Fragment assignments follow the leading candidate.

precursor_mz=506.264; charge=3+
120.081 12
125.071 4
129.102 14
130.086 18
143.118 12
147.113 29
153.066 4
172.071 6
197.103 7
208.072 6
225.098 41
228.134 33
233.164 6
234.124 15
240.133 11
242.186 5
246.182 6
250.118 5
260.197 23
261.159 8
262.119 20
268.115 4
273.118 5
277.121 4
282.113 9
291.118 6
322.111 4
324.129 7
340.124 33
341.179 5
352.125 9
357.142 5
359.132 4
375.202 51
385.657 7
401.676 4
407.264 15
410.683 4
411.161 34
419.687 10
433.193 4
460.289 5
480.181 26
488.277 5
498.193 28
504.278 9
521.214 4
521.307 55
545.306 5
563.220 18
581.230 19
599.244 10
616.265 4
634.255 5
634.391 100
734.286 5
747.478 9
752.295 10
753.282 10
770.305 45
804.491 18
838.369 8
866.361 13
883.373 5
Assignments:
147.113: y1+ +K
260.197: y2+ +I
407.264: y3+ +F
521.307: y4+ +N
261.159: y4++
634.391: y5+ +I
747.478: y6+ +L
804.491: y7+ +G
225.098: b2+ +SH
340.124: b3+ +D
411.161: b4+ +A
498.193: b5+ +S
599.244: b6+ +T
357.142: b7++ +N
770.305: b8+ +G
385.657: b8++
129.102: y1-H2O+
130.086: y1-NH3+
242.186: y2-H2O+
504.278: y4-NH3+
545.306: y10-NH3++
322.111: b3-H2O+
480.181: b5-H2O+
581.230: b6-H2O+
291.118: b6-H2O++
752.295: b8-H2O+
753.282: b8-NH3+
866.361: b9-NH3+
433.193: b9-H2O++
197.103: a2+
172.071: internal-NG
228.134: internal-IN
234.124: internal-NF-CO
262.119: internal-NF
273.118: internal-TNG
324.129: internal-HDA
375.202: internal-INF
120.081: immonium F
Peptide: SHDASTNGLINFIK
ID confidence: secure
Molecular formula: C66H105N19O22
Monoisotopic mass: 1515.7682 Da
Explained intensity: 82%
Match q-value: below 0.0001
Protein: Glucose-6-phosphate isomerase (GPI, P06744)
Residues: 537-550
Organism: Homo sapiens
Cleavage: one end was not made by the enzyme

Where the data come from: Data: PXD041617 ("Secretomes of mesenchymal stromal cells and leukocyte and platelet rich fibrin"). The sample was taken from Homo sapiens. Conditions of this sample: material: L-PRF conditioned medium; extract: conditioned medium, 3 kDa ultrafiltration. Peptides were produced with trypsin as the protease. Spectra were acquired by HCD fragmentation; the instrument was LTQ Orbitrap Elite.